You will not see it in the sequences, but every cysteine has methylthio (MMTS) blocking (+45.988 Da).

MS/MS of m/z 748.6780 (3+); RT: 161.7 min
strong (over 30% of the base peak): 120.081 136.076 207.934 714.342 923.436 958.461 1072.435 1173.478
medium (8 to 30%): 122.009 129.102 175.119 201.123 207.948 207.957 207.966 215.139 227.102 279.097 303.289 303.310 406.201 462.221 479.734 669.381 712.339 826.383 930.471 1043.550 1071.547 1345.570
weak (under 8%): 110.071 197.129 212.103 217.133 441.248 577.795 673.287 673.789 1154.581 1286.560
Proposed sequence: ERELGEPFLTCPNFNEFR
P(correct): 99%
Calculated mass: 2243.0140 Da
Mass error: -0.8 ppm
Share of listed intensity explained: 62%
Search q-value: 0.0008
Protein's organism: Mus musculus
Order not shown by the fragments: E1-E6, F14-F17
Peak annotations: 120.081 [Imm-F], 175.119 [y1], 197.129 [int. LT-H2O], 212.103 [int. PN], 215.139 [int. LT], 227.102 [int. EP], 406.201 [b7 2+], 462.221 [y7 2+], 479.734 [b8 2+], 577.795 [b10-H2O 2+], 712.339 [y5], 714.342 [b6], 826.383 [y6], 923.436 [y7], 930.471 [a8], 958.461 [b8], 1043.550 [a9], 1071.547 [b9], 1072.435 [y8], 1154.581 [b10-H2O], 1173.478 [y9], 1286.560 [y10]

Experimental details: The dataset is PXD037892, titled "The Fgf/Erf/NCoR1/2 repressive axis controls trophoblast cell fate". Sample species: Mus musculus. Anti-FLAG M2 co-immunoprecipitation from nuclear extracts of Tbl1x-3xFlag trophoblast stem cells; on-bead trypsin/LysC digestion; nano RSLC coupled to Orbitrap Fusion Lumos or Q Exactive HF. Conditions of this sample: strain: TSGFP trophoblast stem cell line; material: trophoblast stem cells; genotype: Tbl1x-3xFlag overexpression; treatment: PD0325901; dose: 3 µM; extract: anti-FLAG co-immunoprecipitation of nuclear extract, on-bead digest; method: Q Exactive HF. The peptides result from digestion with trypsin. Fragmentation technique: HCD.